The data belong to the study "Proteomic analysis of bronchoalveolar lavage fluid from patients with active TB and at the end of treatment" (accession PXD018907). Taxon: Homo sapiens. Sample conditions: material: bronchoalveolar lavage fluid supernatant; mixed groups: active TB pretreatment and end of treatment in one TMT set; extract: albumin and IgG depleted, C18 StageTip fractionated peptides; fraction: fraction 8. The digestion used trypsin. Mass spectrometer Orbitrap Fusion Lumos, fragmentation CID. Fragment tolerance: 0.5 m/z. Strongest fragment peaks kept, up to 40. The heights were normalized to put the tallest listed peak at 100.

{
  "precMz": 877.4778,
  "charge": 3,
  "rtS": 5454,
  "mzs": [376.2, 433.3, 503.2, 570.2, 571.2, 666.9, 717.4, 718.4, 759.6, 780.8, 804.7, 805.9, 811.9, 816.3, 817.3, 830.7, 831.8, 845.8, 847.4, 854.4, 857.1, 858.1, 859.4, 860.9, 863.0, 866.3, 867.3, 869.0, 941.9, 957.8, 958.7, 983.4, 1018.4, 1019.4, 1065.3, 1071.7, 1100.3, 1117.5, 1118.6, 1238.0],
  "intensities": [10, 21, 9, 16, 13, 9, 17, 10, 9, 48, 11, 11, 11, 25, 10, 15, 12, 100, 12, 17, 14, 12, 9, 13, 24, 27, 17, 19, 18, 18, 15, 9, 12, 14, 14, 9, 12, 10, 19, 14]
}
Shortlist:
1. (tmt)-SVSPTDSDVSAGNILQLFHGK(tmt) (confident, 99%)
Precursor mass error: -0.1 ppm
Explained intensity: 35%
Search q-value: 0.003
From protein: Heparin cofactor 2 (SERPIND1, P05546)
Residues: 100-120
Observed mass: 2629.412 Da
Order not shown by the fragments: S1-S3, P4-D6, S7-D8, S10-G12, N13-I14, L15-Q16
Fragment annotation:
b14^2 780.8
b6 816.3
y2 433.3
b17^2 957.8
y4 717.4
y3 570.2
y5 830.7
b8 1018.4
b6 iso1 817.3
y1 376.2
b9 1117.5
y4 iso1 718.4
b3 503.2
b12^2 666.9
y7 1071.7